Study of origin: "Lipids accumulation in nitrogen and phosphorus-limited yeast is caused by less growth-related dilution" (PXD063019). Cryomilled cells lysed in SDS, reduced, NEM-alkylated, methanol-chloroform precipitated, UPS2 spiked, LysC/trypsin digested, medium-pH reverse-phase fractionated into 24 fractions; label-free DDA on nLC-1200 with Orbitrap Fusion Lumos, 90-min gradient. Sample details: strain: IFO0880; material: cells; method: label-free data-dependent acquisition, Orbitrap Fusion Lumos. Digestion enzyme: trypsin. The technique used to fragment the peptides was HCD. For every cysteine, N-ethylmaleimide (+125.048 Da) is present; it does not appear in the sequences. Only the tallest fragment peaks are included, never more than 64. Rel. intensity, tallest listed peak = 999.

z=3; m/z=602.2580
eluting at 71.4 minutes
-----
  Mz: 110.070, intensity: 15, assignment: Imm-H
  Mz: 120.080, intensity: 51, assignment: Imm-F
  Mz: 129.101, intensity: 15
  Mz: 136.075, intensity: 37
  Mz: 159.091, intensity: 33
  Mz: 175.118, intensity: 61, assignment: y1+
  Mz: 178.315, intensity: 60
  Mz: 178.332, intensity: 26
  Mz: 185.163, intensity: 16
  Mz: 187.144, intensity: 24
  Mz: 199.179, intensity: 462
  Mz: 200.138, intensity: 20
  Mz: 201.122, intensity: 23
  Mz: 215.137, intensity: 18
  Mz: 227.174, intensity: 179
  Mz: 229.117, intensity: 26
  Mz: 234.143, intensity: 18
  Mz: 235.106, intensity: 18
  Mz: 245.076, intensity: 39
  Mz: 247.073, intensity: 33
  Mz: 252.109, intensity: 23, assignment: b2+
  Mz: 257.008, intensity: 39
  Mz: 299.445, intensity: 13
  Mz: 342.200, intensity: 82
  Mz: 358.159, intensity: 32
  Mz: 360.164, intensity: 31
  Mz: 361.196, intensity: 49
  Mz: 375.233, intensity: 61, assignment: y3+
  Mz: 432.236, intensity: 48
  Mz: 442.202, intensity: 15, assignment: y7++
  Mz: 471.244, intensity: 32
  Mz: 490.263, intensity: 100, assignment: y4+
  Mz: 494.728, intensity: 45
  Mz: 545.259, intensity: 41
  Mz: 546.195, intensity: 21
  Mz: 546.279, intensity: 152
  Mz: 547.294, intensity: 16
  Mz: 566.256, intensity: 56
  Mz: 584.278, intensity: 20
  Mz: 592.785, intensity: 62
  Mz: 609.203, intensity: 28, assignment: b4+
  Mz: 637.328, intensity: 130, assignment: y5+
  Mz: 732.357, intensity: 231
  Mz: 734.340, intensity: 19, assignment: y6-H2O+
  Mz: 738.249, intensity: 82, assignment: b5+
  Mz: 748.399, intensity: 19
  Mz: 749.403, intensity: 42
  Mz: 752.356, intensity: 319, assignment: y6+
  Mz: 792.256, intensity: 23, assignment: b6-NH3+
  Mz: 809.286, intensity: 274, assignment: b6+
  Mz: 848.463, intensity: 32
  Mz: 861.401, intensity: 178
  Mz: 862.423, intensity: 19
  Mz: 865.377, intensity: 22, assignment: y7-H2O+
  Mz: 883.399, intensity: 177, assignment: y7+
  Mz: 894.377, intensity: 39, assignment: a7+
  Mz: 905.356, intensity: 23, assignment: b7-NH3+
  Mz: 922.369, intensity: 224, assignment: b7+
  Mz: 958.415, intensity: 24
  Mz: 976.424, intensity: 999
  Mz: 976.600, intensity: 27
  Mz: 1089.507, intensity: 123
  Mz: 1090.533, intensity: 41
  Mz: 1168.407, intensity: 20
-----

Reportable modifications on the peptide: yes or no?
No modifications to list.

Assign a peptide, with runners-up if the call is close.
NHCEEALMDFDSLR, high, 99%